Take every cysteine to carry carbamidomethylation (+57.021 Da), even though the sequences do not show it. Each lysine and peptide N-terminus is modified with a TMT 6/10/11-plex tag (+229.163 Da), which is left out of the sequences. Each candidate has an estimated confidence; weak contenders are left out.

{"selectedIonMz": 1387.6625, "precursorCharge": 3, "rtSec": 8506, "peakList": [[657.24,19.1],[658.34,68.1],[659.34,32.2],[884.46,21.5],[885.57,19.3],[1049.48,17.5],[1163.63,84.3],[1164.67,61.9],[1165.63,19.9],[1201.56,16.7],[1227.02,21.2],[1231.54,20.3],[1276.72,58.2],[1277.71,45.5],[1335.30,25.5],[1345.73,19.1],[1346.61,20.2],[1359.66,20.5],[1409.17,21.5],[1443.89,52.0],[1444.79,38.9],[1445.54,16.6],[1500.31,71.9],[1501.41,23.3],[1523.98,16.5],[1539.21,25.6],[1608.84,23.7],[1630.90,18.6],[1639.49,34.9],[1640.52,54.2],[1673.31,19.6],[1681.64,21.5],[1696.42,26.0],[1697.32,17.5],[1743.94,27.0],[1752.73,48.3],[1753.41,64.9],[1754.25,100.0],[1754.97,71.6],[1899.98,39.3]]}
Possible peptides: {"AFEETQIDIPGGGSHGGSTMSLWEVMQSDLIPEEQR": "60%", "something else": "40%"}
Neutral mass: 4159.966 Da
Ions assigned: y5 at 658.34, y7 at 884.46, y11 at 1345.73, y12 at 1444.79, b8 at 1163.63, b9 at 1276.72, b22 2+ at 1201.56, b25 2+ at 1409.17, b29 2+ at 1639.49, b31 2+ at 1752.73, y5 isotope at 659.34, b8 isotope at 1164.67, b9 isotope at 1277.71, y11 isotope at 1346.61

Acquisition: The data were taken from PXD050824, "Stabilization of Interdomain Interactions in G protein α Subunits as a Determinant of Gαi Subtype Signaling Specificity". Material from Homo sapiens was analysed. On-bead tryptic digestion of proximity-labeled proteins, TMT 11-plex labeling, high-pH reversed-phase fractionation into eight fractions; nanoLC C18 50 cm, Orbitrap Fusion with multinotch SPS-MS3 quantitation. The peptides come from proteins digested with trypsin. Instrument: Orbitrap Fusion; fragmentation: CID. Low-resolution MS/MS; allow 0.5 m/z on fragment masses.